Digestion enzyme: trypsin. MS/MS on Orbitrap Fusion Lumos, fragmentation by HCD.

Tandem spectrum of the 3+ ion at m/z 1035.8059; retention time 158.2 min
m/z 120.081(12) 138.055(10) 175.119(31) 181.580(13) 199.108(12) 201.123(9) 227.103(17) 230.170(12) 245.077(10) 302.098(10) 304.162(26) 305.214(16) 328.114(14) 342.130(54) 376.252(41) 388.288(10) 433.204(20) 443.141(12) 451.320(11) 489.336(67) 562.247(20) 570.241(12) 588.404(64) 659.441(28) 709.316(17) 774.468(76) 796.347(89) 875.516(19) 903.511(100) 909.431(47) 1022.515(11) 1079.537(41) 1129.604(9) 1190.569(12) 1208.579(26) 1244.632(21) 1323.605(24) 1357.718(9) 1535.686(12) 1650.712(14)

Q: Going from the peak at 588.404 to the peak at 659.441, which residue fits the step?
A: Observed difference: 71.037. Matching residue: alanine (A). Residue mass: 71.037.

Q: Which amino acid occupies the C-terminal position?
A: R, arginine.

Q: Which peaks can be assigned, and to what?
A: y1 at 175.119; y2 at 304.162; y3 at 433.204; y4 at 562.247; y5 at 709.316; y6 at 796.347; y7 at 909.431; y8 at 1022.515; y9 at 1079.537; y10 at 1208.579; y11 at 1323.605; b1 at 376.252; b2 at 489.336; b3 at 588.404; b4 at 659.441; b5 at 774.468; b6 at 903.511; b8 at 1129.604; b9 at 1244.632; b10 at 1357.718; y10-H2O at 1190.569; y13-H3PO4 at 1535.686; y14-H3PO4 at 1650.712; a6 at 875.516; internal EP-CO at 199.108; internal IS at 201.123; internal EP at 227.103; internal DE at 245.077; internal DEG at 302.098; internal DEP at 342.130; internal PEDLD at 570.241; imm(F) at 120.081; tag ion at 305.214

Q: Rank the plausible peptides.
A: (tmtpro)-ALVADEPEDLDT(ph)EDEGLISFEEER
P(correct): 99%
Runners-up: none in contention